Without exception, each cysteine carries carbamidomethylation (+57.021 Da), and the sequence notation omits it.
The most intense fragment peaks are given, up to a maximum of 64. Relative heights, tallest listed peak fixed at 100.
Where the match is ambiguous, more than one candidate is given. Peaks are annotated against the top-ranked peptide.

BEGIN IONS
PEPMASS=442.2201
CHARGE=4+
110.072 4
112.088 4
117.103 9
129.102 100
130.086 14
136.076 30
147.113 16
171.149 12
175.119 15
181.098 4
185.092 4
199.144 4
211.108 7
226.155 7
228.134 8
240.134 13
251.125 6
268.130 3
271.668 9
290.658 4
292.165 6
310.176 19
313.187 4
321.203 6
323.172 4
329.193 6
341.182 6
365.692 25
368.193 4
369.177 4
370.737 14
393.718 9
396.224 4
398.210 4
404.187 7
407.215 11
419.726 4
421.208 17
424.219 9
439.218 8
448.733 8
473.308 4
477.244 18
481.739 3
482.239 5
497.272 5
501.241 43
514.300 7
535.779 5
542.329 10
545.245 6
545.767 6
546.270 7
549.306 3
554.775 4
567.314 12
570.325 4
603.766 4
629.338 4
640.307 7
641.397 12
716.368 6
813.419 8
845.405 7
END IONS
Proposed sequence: no reliable match

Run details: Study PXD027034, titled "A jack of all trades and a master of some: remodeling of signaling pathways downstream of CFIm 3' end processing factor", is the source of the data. Sample from Homo sapiens. Sample conditions: material: cultured cells (cell line). The measurements were made on Q Exactive HF.